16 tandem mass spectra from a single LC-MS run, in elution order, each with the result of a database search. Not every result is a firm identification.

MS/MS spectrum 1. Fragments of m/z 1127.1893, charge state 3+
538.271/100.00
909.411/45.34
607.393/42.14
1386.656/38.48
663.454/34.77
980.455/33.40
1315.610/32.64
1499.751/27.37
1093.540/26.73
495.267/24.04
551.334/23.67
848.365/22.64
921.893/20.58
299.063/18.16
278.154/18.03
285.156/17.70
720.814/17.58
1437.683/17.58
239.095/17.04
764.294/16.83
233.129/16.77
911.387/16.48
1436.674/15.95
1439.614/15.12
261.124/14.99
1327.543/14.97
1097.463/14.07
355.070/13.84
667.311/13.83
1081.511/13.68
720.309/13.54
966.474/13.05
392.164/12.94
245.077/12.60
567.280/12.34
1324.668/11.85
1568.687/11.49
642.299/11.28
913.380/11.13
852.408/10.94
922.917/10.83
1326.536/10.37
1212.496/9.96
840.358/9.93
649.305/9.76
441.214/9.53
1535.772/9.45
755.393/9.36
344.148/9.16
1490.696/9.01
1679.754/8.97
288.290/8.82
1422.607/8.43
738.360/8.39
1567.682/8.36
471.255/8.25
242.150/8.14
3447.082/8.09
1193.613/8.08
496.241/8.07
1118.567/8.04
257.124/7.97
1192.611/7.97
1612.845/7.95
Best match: YPMDQEFSVDNLQQFVDEVLAGNAEPYMK isolated at M+2, almost certain, 99%
Calculated monoisotopic mass: 3376.5268 Da | Measured neutral mass: 3378.546 Da (M+2 peak)
Fragment assignments: [(233.129, "a2"), (242.150, "int. LAG"), (261.124, "b2"), (278.154, "y2"), (344.148, "int. VDE"), (392.164, "b3"), (441.214, "y3"), (538.271, "y4"), (649.305, "y5-H2O"), (667.311, "y5"), (738.360, "y6"), (764.294, "b6"), (909.411, "y8"), (980.455, "y9"), (1093.540, "y10"), (1097.463, "b9"), (1192.611, "y11"), (1193.613, "y11 isotope"), (1212.496, "b10"), (1326.536, "b11"), (1327.543, "b11 isotope"), (1422.607, "b12-NH3"), (1436.674, "y13"), (1437.683, "y13 isotope"), (1439.614, "b12"), (1567.682, "b13"), (1568.687, "b13 isotope")]

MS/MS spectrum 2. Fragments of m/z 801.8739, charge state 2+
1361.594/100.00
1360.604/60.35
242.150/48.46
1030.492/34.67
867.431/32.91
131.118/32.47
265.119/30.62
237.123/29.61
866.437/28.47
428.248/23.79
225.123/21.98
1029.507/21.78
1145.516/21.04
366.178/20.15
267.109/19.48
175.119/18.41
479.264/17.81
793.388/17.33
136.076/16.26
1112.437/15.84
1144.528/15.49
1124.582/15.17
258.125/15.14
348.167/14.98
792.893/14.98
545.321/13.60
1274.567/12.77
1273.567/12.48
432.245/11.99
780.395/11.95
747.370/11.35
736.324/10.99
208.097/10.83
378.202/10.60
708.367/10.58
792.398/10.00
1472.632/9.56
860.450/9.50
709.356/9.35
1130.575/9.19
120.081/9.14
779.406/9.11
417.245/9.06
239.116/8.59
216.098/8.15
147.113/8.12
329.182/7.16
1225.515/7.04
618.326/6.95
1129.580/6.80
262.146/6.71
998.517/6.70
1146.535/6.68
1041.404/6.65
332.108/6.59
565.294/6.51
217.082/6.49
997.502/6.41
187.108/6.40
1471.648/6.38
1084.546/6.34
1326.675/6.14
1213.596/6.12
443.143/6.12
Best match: IQSEDYSAYQ[Deamidated]IER, highly likely, 85% or IQSEDYSAYQIER isolated at M+1, less likely, 10%
Calculated monoisotopic mass: 1601.7209 Da | Measured neutral mass: 1601.733 Da
Fragment assignments (top candidate): [(136.076, "Imm-Y"), (175.119, "y1"), (225.123, "b2-NH3"), (242.150, "b2"), (329.182, "b3"), (332.108, "int. SED"), (417.245, "y3"), (709.356, "y5"), (736.324, "b6"), (780.395, "y6"), (867.431, "y7"), (1030.492, "y8"), (1145.516, "y9"), (1274.567, "y10"), (1361.594, "y11"), (1471.648, "y12-H2O"), (1472.632, "y12-NH3")]

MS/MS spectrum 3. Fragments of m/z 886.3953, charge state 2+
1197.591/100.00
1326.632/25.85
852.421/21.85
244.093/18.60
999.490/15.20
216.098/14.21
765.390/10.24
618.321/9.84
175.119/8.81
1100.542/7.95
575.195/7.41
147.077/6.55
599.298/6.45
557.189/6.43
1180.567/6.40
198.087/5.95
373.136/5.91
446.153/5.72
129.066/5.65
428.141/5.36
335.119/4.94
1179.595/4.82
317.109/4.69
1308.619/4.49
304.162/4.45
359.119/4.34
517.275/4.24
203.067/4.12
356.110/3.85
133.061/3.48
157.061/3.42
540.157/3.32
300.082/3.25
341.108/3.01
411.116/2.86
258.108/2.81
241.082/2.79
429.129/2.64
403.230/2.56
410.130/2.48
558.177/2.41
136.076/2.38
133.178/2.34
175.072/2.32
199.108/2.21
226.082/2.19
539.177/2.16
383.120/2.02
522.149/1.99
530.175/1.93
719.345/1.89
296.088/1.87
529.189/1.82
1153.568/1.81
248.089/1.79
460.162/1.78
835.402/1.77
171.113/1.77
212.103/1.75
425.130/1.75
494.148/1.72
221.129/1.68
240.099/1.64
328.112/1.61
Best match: SDNQ[Deamidated]EPTFSFTNVER, highly likely, 85% or SDN[Deamidated]QEPTFSFTNVER, less likely, 10%
Calculated monoisotopic mass: 1770.7697 Da | Measured neutral mass: 1770.776 Da
Fragment assignments (top candidate): [(171.113, "int. PT-CO"), (175.072, "a2"), (175.119, "y1"), (198.087, "int. TN-H2O"), (199.108, "int. PT"), (203.067, "b2"), (216.098, "int. TN"), (244.093, "int. NQ[Deamidated]"), (300.082, "b3-NH3"), (304.162, "y2"), (317.109, "b3"), (359.119, "int. DNQ[Deamidated]"), (373.136, "int. NQ[Deamidated]E"), (403.230, "y3"), (428.141, "b4-H2O"), (429.129, "b4-NH3"), (446.153, "b4"), (517.275, "y4"), (557.189, "b5-H2O"), (575.195, "b5"), (599.298, "y10^2"), (618.321, "y5"), (765.390, "y6"), (835.402, "y7-NH3"), (852.421, "y7"), (999.490, "y8"), (1100.542, "y9"), (1180.567, "y10-NH3"), (1197.591, "y10"), (1308.619, "y11-H2O"), (1326.632, "y11")]

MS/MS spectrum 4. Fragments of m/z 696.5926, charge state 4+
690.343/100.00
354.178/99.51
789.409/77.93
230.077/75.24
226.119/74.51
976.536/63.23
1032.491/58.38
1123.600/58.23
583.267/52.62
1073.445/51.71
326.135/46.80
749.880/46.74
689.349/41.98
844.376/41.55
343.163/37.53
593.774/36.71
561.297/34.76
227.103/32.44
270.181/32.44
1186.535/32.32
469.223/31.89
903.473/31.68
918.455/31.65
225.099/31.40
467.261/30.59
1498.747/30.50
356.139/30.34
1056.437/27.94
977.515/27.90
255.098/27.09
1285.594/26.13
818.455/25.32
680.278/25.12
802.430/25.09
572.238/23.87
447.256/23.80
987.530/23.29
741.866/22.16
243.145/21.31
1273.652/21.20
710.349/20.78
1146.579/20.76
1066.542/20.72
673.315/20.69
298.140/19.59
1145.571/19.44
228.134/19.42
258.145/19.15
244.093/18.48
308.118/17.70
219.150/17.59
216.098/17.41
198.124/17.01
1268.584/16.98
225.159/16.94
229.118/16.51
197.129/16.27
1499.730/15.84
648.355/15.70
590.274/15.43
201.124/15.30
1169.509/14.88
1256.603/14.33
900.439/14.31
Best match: HSMLNNFN[Deamidated]NIVPQQLNEVENTAQK, about even, 55% or HSMLNNFNN[Deamidated]IVPQQLNEVENTAQK, about even, 45%
Measured neutral mass: 2782.341 Da
Fragment assignments (top candidate): [(197.129, "int. VP"), (198.124, "int. PQ-CO"), (201.124, "int. EV-CO"), (216.098, "int. NT"), (225.099, "b2"), (226.119, "int. PQ"), (228.134, "int. LN"), (229.118, "int. EV"), (230.077, "int. N[Deamidated]N"), (244.093, "int. NE"), (258.145, "y2-NH3"), (343.163, "int. N[Deamidated]NI"), (354.178, "int. PQQ"), (356.139, "b3"), (447.256, "y4"), (467.261, "int. PQQL"), (469.223, "b4"), (561.297, "y5"), (583.267, "b5"), (593.774, "b10^2"), (673.315, "y6-NH3"), (680.278, "b6-NH3"), (690.343, "y6"), (710.349, "int. PQQLNE"), (749.880, "y13^2"), (789.409, "y7"), (844.376, "b7"), (900.439, "y8-H2O"), (918.455, "y8"), (1032.491, "y9"), (1073.445, "b9"), (1145.571, "y10"), (1146.579, "y10 isotope"), (1169.509, "b10-NH3"), (1186.535, "b10"), (1256.603, "y11-NH3"), (1268.584, "b11-NH3"), (1273.652, "y11"), (1285.594, "b11"), (1498.747, "y13")]

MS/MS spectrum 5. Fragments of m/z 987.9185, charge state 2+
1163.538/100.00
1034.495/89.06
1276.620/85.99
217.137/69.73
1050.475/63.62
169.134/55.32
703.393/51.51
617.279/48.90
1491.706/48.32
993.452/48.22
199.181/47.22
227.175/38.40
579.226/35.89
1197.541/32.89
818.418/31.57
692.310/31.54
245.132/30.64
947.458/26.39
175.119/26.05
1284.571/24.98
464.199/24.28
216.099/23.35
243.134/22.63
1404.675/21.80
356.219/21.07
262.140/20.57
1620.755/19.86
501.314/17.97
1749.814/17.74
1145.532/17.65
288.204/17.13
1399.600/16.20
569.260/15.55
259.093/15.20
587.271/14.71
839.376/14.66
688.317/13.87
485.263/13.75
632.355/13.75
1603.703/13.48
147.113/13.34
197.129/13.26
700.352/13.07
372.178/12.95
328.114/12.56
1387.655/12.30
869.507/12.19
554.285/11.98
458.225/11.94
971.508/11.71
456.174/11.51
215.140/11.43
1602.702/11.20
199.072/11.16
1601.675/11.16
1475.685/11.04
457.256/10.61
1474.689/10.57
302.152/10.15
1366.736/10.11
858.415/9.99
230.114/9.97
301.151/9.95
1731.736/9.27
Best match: LMESDN[Deamidated]SFGPGFLDSDDK, almost certain, 99%
Calculated monoisotopic mass: 1973.8201 Da | Measured neutral mass: 1973.822 Da
Fragment assignments: [(147.113, "y1"), (217.137, "a2"), (245.132, "b2"), (262.140, "y2"), (302.152, "int. FGP"), (464.199, "y4"), (579.226, "y5"), (692.310, "y6"), (839.376, "y7"), (993.452, "y9"), (1050.475, "y10"), (1197.541, "y11"), (1284.571, "y12"), (1399.600, "y13")]

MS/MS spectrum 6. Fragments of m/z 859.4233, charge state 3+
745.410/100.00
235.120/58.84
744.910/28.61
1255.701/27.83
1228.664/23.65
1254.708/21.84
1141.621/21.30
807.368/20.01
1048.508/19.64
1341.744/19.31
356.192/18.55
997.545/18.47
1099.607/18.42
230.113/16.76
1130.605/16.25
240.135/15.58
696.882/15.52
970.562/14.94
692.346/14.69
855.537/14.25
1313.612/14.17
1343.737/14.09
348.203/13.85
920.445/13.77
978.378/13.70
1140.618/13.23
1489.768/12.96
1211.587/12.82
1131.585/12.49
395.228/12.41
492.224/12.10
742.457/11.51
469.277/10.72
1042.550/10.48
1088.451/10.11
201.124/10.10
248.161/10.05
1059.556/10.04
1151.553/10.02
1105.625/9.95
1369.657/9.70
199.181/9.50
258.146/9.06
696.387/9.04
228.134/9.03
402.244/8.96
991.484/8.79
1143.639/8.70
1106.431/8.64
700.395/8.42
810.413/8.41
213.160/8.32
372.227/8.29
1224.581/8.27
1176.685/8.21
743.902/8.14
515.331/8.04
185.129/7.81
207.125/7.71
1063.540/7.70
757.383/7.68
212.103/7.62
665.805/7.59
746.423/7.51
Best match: KEEMSEEDQKLEEDLNLLVQR isolated at M+1, highly likely, 95%
Calculated monoisotopic mass: 2574.2483 Da | Measured neutral mass: 2575.248 Da (M+1 peak)
Fragment assignments: [(240.135, "b2-H2O"), (258.146, "b2"), (402.244, "y3"), (515.331, "y4"), (665.805, "b11-NH3^2"), (742.457, "y6"), (855.537, "y7"), (970.562, "y8"), (978.378, "b8"), (1099.607, "y9"), (1106.431, "b9"), (1228.664, "y10"), (1341.744, "y11")]

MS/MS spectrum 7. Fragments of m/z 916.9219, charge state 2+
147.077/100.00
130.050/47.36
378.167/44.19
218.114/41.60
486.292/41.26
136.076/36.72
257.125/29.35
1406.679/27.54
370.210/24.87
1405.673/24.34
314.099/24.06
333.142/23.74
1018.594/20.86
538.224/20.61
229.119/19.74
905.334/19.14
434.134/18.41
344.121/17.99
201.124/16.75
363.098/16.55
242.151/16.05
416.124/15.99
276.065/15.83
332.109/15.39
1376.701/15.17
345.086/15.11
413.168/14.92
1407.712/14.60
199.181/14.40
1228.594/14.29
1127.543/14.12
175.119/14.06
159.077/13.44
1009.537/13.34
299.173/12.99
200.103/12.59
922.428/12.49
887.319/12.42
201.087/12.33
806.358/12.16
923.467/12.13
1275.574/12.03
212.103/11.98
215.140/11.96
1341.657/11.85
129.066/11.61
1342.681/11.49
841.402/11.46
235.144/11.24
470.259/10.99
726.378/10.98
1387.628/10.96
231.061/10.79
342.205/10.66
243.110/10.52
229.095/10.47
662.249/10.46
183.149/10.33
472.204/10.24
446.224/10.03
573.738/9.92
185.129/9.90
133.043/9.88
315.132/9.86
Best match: C[Carbamidomethyl]DSALDDAGLGAQLIDAQ, almost certain, 99%
Calculated monoisotopic mass: 1831.8258 Da | Measured neutral mass: 1831.829 Da
Fragment assignments: [(129.066, "y1-H2O"), (130.050, "y1-NH3"), (133.043, "a1"), (147.077, "y1"), (200.103, "y2-H2O"), (201.087, "y2-NH3"), (218.114, "y2"), (242.151, "int. AGL"), (257.125, "int. GAQ"), (276.065, "b2"), (299.173, "int. AGLG"), (315.132, "y3-H2O"), (333.142, "y3"), (342.205, "int. LID"), (345.086, "b3-H2O"), (363.098, "b3"), (370.210, "int. LGAQ"), (416.124, "b4-H2O"), (434.134, "b4"), (446.224, "y4"), (470.259, "int. QLID"), (662.249, "b6"), (887.319, "b9-H2O"), (905.334, "b9"), (1387.628, "b14")]

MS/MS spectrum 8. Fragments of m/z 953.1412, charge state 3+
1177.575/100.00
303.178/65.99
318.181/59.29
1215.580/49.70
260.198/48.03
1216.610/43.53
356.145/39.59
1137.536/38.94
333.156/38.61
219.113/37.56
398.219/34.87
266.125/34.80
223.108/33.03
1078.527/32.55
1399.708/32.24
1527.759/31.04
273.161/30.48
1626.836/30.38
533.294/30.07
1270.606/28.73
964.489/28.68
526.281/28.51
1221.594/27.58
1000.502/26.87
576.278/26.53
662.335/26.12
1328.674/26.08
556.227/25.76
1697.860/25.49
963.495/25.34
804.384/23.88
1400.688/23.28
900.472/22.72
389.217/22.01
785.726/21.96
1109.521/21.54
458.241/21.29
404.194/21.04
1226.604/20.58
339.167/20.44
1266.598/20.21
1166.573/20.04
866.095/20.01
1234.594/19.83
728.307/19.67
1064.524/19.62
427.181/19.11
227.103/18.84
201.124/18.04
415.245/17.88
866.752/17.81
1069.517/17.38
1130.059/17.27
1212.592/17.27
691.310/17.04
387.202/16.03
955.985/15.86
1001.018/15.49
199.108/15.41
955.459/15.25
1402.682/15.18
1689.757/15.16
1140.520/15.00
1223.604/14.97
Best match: LFHQISTLNLSEAHQWFIDSADQR isolated at M+1, more likely than not, 75% or LFHQISTLN[Deamidated]LSEAHQWFIDSADQR, less likely, 10%
Measured neutral mass: 2856.402 Da (M+1 peak)
Fragment assignments (top candidate): [(303.178, "y2"), (398.219, "b3"), (526.281, "b4"), (576.278, "y5"), (691.310, "y6"), (804.384, "y7"), (866.095, "y22^3"), (1109.521, "y19^2"), (1137.536, "y9"), (1221.594, "y21-NH3^2"), (1689.757, "y14")]

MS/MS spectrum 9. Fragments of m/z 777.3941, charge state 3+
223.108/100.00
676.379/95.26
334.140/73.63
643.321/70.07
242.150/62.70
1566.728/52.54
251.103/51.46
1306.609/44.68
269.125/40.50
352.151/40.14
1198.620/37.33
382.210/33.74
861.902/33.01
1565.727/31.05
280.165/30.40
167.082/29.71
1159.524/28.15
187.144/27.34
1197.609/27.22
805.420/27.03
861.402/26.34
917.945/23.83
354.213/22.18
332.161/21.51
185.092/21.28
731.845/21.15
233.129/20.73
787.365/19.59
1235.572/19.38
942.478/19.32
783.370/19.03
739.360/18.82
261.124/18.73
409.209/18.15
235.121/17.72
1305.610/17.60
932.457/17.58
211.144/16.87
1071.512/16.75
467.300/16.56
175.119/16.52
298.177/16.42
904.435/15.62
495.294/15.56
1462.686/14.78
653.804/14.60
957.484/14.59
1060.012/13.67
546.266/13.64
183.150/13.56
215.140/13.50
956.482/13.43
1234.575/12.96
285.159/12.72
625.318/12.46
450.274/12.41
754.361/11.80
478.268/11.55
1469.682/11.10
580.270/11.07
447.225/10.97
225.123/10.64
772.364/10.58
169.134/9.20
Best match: LPGNLLMQGVFGC[Carbamidomethyl]HEPFSAVR isolated at M+1, almost certain, 99%
Calculated monoisotopic mass: 2328.1507 Da | Measured neutral mass: 2329.160 Da (M+1 peak)
Fragment assignments: [(175.119, "y1"), (183.150, "a2"), (211.144, "b2"), (269.125, "int. PGN"), (332.161, "int. PFS"), (354.213, "a4"), (382.210, "b4"), (467.300, "a5"), (478.268, "b5-NH3"), (495.294, "b5"), (580.270, "y10^2"), (653.804, "y11^2"), (676.379, "y6"), (731.845, "y13^2"), (739.360, "y20^3"), (754.361, "b14-NH3^2"), (787.365, "y14-NH3^2"), (805.420, "y7"), (861.402, "y15^2"), (861.902, "y15^2 isotope"), (917.945, "y16^2"), (942.478, "y8"), (1060.012, "y19^2"), (1159.524, "y10"), (1306.609, "y11"), (1462.686, "y13")]

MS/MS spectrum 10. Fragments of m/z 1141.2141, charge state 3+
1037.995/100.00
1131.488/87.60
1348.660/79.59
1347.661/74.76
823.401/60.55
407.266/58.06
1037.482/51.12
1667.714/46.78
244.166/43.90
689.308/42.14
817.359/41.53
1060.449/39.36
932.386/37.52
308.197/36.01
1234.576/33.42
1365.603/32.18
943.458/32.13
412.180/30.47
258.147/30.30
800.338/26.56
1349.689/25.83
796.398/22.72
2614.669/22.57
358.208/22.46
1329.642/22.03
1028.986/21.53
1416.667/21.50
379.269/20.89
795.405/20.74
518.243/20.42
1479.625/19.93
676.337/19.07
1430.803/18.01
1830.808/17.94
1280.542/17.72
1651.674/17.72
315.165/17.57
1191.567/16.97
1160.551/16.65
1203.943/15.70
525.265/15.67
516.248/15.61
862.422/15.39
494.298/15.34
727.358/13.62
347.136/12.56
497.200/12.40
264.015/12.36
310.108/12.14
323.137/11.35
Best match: SGIFPTGYPNAELPPLVSTNSFAQDQGNC[Carbamidomethyl]NPK isolated at M+1, highly likely, 90%
Calculated monoisotopic mass: 3419.6092 Da | Measured neutral mass: 3420.620 Da (M+1 peak)
Fragment assignments: [(244.166, "y2"), (258.147, "b3"), (308.197, "int. LPP"), (358.208, "y3"), (407.266, "int. PPLV"), (412.180, "int. PNAE"), (494.298, "int. PPLVS"), (516.248, "int. PTGYP"), (518.243, "y4"), (525.265, "int. PNAEL"), (689.308, "y6"), (795.405, "a8"), (800.338, "y7-NH3"), (817.359, "y7"), (823.401, "b8"), (932.386, "y8"), (1028.986, "y19-NH3^2"), (1037.482, "y19^2"), (1060.449, "y9"), (1131.488, "y10"), (1234.576, "b12"), (1329.642, "b13-H2O"), (1347.661, "b13"), (1348.660, "b13 isotope"), (1365.603, "y12"), (1479.625, "y13"), (1667.714, "y15")]

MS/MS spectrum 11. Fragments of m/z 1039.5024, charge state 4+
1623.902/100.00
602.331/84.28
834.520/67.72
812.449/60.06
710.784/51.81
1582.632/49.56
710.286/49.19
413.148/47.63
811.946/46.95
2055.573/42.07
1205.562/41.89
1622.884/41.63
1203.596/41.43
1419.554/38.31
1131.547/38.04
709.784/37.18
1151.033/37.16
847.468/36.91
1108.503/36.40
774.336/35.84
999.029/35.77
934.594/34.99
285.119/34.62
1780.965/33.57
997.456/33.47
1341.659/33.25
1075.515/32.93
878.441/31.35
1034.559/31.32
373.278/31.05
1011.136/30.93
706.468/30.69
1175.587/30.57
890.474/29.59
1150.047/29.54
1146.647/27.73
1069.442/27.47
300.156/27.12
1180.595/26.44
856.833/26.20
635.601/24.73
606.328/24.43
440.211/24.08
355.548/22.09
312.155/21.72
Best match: C[Carbamidomethyl]DETHTPIDGYEYIVYEASQSAPVDGASYVGAPHVIIK isolated at M+3, about even, 40% or C[Carbamidomethyl]DETHTPIDGYEYIVYEASQ[Deamidated]SAPVDGASYVGAPHVIIK isolated at M+2, less likely, 15%
Measured neutral mass: 4153.980 Da (M+3 peak)
Fragment assignments (top candidate): [(312.155, "int. PVD"), (373.278, "y3"), (706.468, "y6"), (709.784, "b12^2"), (710.286, "b12^2 isotope"), (710.784, "b12^2 2nd isotope"), (811.946, "y16^2"), (812.449, "y16^2 isotope"), (834.520, "y8"), (847.468, "y17^2"), (1069.442, "b9"), (1622.884, "y16"), (1780.965, "y18")]

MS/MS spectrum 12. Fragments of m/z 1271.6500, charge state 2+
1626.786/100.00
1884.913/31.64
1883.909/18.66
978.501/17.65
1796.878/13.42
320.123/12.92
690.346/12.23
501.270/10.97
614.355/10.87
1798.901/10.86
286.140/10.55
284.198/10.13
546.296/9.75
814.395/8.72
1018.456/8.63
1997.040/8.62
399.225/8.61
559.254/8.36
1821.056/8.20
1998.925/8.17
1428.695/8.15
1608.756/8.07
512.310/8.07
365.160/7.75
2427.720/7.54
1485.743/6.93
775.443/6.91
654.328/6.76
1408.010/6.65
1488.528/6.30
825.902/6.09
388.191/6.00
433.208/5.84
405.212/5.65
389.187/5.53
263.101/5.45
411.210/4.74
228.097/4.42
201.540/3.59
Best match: FDGLLLSGLPTTFSDASQTLISCR, highly likely, 90%
Calculated monoisotopic mass: 2541.2785 Da | Measured neutral mass: 2541.285 Da
Fragment assignments: [(263.101, "b2"), (284.198, "int. GLL"), (286.140, "int. DGL"), (320.123, "b3"), (365.160, "y3"), (399.225, "int. DGLL"), (405.212, "a4"), (433.208, "b4"), (546.296, "b5"), (978.501, "y9"), (1428.695, "y13"), (1608.756, "y15-H2O"), (1626.786, "y15"), (1796.878, "y17"), (1883.909, "y18"), (1884.913, "y18 isotope")]

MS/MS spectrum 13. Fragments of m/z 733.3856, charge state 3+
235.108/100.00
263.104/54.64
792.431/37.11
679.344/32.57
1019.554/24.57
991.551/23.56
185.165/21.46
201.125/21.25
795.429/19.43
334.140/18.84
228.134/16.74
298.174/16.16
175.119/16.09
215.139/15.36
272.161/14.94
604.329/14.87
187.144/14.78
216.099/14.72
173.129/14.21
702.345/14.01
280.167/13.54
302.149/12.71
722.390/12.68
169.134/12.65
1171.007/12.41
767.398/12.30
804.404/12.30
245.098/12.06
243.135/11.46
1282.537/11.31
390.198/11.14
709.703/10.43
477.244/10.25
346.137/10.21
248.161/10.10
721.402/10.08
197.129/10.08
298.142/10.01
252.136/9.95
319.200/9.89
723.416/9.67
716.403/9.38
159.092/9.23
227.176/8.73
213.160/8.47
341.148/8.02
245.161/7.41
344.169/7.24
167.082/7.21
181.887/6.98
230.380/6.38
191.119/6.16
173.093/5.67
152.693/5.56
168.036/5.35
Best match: DFAPSLAFSQINLLC[Carbamidomethyl]SLATK isolated at M+2, highly likely, 85%
Calculated monoisotopic mass: 2195.1296 Da | Measured neutral mass: 2197.135 Da (M+2 peak)
Fragment assignments: [(235.108, "a2"), (248.161, "y2"), (263.104, "b2"), (272.161, "int. SLA"), (280.167, "int. PSL-H2O"), (298.174, "int. PSL"), (319.200, "y3"), (334.140, "b3"), (679.344, "y6"), (702.345, "b7"), (792.431, "y7"), (1019.554, "y9")]

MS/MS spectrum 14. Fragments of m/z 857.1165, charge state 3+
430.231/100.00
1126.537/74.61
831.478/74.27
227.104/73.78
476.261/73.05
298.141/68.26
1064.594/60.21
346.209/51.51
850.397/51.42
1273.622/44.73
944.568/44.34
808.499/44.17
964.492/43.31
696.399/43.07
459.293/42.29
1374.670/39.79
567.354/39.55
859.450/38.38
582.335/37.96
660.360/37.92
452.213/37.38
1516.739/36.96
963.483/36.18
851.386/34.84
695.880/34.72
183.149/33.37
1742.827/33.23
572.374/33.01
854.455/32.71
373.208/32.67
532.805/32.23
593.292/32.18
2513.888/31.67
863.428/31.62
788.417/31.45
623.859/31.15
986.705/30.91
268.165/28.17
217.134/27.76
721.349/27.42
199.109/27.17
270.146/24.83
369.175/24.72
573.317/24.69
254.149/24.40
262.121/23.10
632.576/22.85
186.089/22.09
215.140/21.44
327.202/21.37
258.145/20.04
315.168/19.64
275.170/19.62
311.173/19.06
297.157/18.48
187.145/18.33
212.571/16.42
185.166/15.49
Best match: QSVLATLLPEAATFYLEQYGPEK isolated at M+1, almost certain, 99%
Calculated monoisotopic mass: 2567.3159 Da | Measured neutral mass: 2568.328 Da (M+1 peak)
Fragment assignments: [(258.145, "y2-H2O"), (297.157, "b3-H2O"), (298.141, "b3-NH3"), (315.168, "b3"), (369.175, "int. PEAA"), (373.208, "y3"), (430.231, "y4"), (582.335, "b6-H2O"), (593.292, "y5"), (696.399, "b7-NH3"), (721.349, "y6"), (808.499, "b8-H2O"), (850.397, "y7"), (963.483, "y8"), (964.492, "y8 isotope"), (1126.537, "y9"), (1273.622, "y10"), (1374.670, "y11"), (1516.739, "y13"), (1742.827, "y15")]

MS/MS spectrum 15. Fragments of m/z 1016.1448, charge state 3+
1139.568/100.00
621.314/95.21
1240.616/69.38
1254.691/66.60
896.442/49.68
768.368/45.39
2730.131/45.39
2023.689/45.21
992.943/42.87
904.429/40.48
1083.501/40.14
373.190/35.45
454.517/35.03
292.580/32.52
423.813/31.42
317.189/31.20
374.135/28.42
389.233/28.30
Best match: SPYSDSNALDHFLDELTGSVQFPYWR isolated at M+2, about even, 60%
Measured neutral mass: 3045.413 Da (M+2 peak)
Fragment assignments: [(373.190, "int. QFP"), (621.314, "y4"), (768.368, "y5"), (896.442, "y6"), (1139.568, "y9"), (1240.616, "y10")]

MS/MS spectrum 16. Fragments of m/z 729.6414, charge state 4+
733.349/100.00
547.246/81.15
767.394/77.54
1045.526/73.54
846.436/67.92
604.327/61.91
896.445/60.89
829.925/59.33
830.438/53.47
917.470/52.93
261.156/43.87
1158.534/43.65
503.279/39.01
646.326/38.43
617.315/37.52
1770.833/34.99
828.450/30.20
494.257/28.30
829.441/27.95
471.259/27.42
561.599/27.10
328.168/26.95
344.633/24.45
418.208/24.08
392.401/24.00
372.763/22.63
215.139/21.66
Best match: NPPIDEVIHC[Carbamidomethyl]GLLQALVQALSVENER isolated at M+1, more likely than not, 70% or N[Deamidated]PPIDEVIHC[Carbamidomethyl]GLLQALVQALSVENER, less likely, 15%
Measured neutral mass: 2914.536 Da (M+1 peak)
Fragment assignments (top candidate): [(418.208, "y3"), (547.246, "y4"), (646.326, "y5"), (733.349, "y6"), (846.436, "y7"), (917.470, "y8"), (1045.526, "y9"), (1158.534, "b10-NH3")]

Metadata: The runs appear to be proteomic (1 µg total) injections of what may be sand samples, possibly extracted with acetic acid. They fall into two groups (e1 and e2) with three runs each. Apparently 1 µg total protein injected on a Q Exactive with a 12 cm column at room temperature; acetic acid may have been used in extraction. Digestion of the proteins employed trypsin. Ion dissociation was performed by HCD.